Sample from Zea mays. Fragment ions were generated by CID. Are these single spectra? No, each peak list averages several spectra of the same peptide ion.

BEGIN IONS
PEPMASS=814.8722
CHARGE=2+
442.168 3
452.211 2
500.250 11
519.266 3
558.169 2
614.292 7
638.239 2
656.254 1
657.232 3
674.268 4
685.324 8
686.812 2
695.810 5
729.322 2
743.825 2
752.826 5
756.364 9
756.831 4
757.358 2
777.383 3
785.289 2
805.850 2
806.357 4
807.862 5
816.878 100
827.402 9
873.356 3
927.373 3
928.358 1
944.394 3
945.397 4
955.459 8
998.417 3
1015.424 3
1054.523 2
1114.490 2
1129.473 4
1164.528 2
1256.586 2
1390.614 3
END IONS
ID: GNNSSDVQAAANPNNR (almost certain, 99%)
Mods: none | Elemental formula: C62H101N25O27 | Theoretical neutral mass: 1627.7299 Da | Bonds covered: 9 of 15
Peak labels:
b5-H2O: 442.168
y4: 500.250
b6-NH3: 558.169
y5: 614.292
b7-H2O: 656.254
b7-NH3: 657.232
b7: 674.268
y6: 685.324
y14²⁺: 729.322
y7: 756.364
y7 M+1: 757.358
b8-NH3: 785.289
p-H2O²⁺: 805.850
p-NH3²⁺: 806.357
y8: 827.402
b9: 873.356
b10-NH3: 927.373
b10: 944.394
b10 M+1: 945.397
y9: 955.459
b11-NH3: 998.417
b11: 1015.424
y10: 1054.523
b12: 1129.473
y12: 1256.586